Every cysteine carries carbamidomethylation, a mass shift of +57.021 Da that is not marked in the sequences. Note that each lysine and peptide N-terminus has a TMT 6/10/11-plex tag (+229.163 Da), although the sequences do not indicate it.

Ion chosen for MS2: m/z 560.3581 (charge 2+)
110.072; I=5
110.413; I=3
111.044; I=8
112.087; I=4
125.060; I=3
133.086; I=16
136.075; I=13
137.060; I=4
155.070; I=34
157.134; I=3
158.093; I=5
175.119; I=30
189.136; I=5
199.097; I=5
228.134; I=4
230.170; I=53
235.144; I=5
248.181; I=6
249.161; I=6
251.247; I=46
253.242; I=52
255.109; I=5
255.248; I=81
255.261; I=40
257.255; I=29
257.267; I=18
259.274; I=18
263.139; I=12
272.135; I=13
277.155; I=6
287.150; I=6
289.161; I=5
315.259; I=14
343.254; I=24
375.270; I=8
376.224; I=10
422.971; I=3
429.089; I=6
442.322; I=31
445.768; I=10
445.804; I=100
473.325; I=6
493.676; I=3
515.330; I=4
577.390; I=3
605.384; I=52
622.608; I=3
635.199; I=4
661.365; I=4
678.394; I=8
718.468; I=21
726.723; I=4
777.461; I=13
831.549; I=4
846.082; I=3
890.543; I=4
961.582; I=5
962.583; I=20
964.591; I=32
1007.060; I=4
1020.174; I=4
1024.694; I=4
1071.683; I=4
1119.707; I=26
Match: LVYILNR 98%
Modified residues: only the fixed ones; Elemental formula: C50[13C]4H91N12[15N]O12; Theoretical neutral mass: 1118.7015 Da; Mass error: +0.2 ppm; Matched intensity: 34%; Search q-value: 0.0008; Precursor neutral mass: 1118.702 Da; Order not fixed by the main ion series: none
Peak identities: 230.170: tag ion, 605.384: b3, 442.322: b2, 175.119: y1, 1119.707: p, 343.254: b1, 718.468: b4, 315.259: a1, 272.135: y2-NH3, 777.461: y6, 136.075: imm. Y, 376.224: int. VYI, 678.394: y5, 289.161: y2, 158.093: y1-NH3, 112.087: imm. R-NH3, 831.549: b5, 661.365: y5-NH3, 515.330: y4, 577.390: a3

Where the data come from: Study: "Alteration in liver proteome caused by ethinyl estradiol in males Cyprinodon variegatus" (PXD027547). The specimen is from Cyprinodon variegatus. Experimental condition: run type: fraction series; material: liver; sex: male; TMT mix: 5 ethinyl estradiol 100 ng/L pools and 5 solvent control (DMSO) pools; time: 7 days exposure. The digest was prepared with trypsin. The instrument was LTQ Orbitrap Elite.